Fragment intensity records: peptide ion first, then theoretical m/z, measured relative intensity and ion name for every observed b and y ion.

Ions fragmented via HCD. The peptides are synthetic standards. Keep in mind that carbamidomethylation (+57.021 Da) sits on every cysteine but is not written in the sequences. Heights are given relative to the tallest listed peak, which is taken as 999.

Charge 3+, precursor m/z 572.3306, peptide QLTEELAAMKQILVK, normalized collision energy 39
147.113	999	y1
242.150	315	b2
246.181	513	y2
359.265	237	y3
364.755	26	y6²⁺
430.275	105	y7²⁺
465.794	184	y8²⁺
472.349	250	y4
501.312	302	y9²⁺
557.854	210	y10²⁺
600.408	276	y5
622.376	197	y11²⁺
686.897	118	y12²⁺
728.503	355	y6
737.421	53	y13²⁺
859.543	394	y7
930.581	486	y8
1001.618	421	y9
1114.702	53	y10

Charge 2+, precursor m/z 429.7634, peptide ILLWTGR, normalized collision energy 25
227.175	480	b2
232.140	20	y2
316.679	70	y5²⁺
333.188	140	y3
340.259	30	b3
519.267	430	y4
632.352	999	y5
745.436	180	y6

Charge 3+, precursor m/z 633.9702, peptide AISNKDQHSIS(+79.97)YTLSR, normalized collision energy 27
175.119	60	y1
185.128	230	b2
262.151	40	y2
272.160	50	b3
447.725	200	b8²⁺
476.283	50	y4
491.241	230	b9²⁺
503.734	40	y8²⁺
514.298	50	b5
547.783	50	b10²⁺
572.263	50	y9²⁺
629.325	330	b6
636.293	150	y10²⁺
639.346	180	y5
693.806	100	y11²⁺
757.384	70	b7
757.854	90	y12²⁺
806.344	220	y6
814.875	100	y13²⁺
858.391	999	y14²⁺
894.443	60	b8
919.428	40	y7
1006.461	100	y8

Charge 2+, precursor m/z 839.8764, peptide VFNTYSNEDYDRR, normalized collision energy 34
175.119	939	y1
247.144	470	b2
331.220	999	y2
361.187	220	b3
427.194	10	y6²⁺
462.235	160	b4
484.215	50	y7²⁺
527.731	90	y8²⁺
609.310	280	y4
625.298	20	b5
659.787	170	y10²⁺
716.808	300	y11²⁺
790.342	330	y12²⁺
853.380	30	y6
955.416	10	b8
967.423	30	y7
1054.455	80	y8
1070.443	40	b9
1217.518	50	y9
1318.566	40	y10
1432.609	30	y11
1504.634	60	b12